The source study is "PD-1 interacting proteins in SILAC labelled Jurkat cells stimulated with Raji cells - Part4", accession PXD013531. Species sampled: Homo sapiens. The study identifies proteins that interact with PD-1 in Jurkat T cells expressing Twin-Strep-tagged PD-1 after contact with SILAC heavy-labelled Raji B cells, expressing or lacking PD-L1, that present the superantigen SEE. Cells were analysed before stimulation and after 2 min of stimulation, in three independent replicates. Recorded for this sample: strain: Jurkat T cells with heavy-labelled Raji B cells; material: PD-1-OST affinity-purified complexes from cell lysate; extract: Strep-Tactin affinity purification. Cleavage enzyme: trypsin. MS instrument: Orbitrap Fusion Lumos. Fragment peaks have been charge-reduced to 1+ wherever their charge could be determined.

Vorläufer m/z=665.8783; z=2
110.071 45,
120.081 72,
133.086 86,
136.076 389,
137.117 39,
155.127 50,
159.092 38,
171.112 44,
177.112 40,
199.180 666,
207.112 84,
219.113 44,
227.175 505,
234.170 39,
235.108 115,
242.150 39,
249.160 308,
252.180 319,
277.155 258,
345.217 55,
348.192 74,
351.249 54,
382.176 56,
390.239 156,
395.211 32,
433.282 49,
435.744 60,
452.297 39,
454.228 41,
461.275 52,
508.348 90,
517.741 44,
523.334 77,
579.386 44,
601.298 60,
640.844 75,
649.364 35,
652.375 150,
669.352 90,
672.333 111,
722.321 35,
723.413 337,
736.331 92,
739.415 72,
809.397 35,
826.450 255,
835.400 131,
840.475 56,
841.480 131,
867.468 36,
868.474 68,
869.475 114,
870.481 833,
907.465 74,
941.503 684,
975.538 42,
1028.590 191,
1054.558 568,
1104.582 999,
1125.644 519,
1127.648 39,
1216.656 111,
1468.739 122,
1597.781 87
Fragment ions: y1 +K[Label:13C(6)15N(2)] (155.127) | y2 +P (252.180) | y3 +V (351.249) | y4 +T (452.297) | y5 +A (523.334) | y6 +E (652.375) | y7 +A (723.413) | y8 +F (870.481) | y8 2+ (435.744) | y10 +YA (1104.582) | b2 +LL (227.175) | b3 +Y (390.239) | b4 +A (461.275) | y1-H2O (137.117) | y2-H2O (234.170) | a2 (199.180) | a4 (433.282) | internal YA-CO (207.112) | internal AF (219.113) | internal YA (235.108) | internal LY-CO (249.160) | internal LY (277.155) | internal LYA (348.192) | internal YAF (382.176) | imm. F (120.081) | imm. Y (136.076)
Proposed sequence: LLYAFAEATVPK[Label:13C(6)15N(2)]
Probability: 99%
Chemical formula: C58[13C]6H99N11[15N]2O17
Calculated monoisotopic mass: 1329.7424 Da
Intensity explained: 57%
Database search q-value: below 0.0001
Protein match: Propionyl-CoA carboxylase beta chain, mitochondrial (PCCB, P05166)
Location: 415-426
Neutral mass: 1329.742 Da
Residues the ladder does not order: none